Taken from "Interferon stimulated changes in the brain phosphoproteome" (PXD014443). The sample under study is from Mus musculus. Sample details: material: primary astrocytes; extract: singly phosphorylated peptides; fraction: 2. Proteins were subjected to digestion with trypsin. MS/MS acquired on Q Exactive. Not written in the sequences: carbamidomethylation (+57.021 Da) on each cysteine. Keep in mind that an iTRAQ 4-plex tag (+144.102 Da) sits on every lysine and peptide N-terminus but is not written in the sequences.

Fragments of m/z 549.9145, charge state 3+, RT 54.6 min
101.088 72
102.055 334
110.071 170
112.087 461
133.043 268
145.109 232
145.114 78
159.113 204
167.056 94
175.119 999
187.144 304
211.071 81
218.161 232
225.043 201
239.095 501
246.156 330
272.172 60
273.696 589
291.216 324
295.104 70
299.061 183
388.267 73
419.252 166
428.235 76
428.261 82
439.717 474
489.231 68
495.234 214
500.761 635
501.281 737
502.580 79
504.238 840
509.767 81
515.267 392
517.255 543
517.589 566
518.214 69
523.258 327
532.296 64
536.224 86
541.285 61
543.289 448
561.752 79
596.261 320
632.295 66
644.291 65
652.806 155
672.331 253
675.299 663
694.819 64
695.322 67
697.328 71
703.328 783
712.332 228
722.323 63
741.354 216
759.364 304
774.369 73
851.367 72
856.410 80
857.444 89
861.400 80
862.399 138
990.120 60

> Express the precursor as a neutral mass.
Using (m/z − 1.00728) × 3, the mass is 1646.722 Da.

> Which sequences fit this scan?
TLS(ph)DESVCSNRR (0.99)

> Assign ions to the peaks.
| m/z | ion |
|---|---|
| 175.119 | y1 |
| 532.296 | y4 |
| 439.717 | y7(2+) |
| 504.238 | y8(2+) |
| 561.752 | y9(2+) |
| 246.156 | b1 |
| 428.235 | y3-NH3 |
| 515.267 | y4-NH3 |
| 675.299 | y5-NH3 |
| 774.369 | y6-NH3 |
| 861.400 | y7-NH3 |
| 495.234 | y8-H2O(2+) |
| 596.261 | y10-H3PO4(2+) |
| 652.806 | y11-H3PO4(2+) |
| 428.261 | b3-H3PO4 |
| 543.289 | b4-H3PO4 |
| 672.331 | b5-H3PO4 |
| 759.364 | b6-H3PO4 |
| 218.161 | a1 |
| 517.255 | parent-H3PO4(3+) |
| 518.214 | int. CSNR |
| 102.055 | immonium E |
| 112.087 | immonium R-NH3 |
| 133.043 | immonium C(cam) |
| 145.109 | whole tag |
| 517.589 | parent-H3PO4(3+) isotope |

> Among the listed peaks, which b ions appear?
b1.

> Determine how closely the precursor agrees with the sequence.
A theoretical m/z of 549.9141 puts the error at +0.7 ppm.

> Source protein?
Signal-induced proliferation-associated 1-like protein 2 (Sipa1l2, Q80TE4), residues 1486 to 1497.